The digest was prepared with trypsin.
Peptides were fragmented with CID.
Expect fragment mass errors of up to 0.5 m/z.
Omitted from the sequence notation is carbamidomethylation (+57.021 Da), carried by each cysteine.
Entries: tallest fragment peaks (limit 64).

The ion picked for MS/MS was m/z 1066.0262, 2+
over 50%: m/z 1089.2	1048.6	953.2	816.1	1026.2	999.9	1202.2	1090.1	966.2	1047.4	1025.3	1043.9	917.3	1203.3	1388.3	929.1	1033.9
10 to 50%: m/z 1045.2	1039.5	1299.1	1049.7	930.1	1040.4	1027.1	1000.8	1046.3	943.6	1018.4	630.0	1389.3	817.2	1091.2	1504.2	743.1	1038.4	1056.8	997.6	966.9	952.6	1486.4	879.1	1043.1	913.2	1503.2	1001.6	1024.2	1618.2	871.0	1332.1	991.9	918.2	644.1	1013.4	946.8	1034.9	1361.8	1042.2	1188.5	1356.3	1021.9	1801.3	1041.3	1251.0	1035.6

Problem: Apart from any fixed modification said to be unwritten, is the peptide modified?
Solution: The answer is no.

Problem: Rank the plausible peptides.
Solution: LLASGADDGEICIWDLASPK (99%)

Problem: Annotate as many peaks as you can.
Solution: [(630.0, "y6"), (743.1, "b8"), (816.1, "y7"), (817.2, "y7 isotope"), (917.3, "y17^2+"), (929.1, "b10"), (930.1, "b10 isotope"), (952.6, "y18^2+"), (1024.2, "b11-H2O"), (1042.2, "b11"), (1056.8, "parent-H2O^2+"), (1089.2, "y9"), (1090.1, "y9 isotope"), (1202.2, "y10 or b12"), (1388.3, "y12"), (1389.3, "y12 isotope"), (1486.4, "y13-NH3")]

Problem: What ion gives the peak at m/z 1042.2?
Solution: The signal at m/z 1042.2 is annotated b11: the first 11 residues (LLASGADDGEI), charge 1+.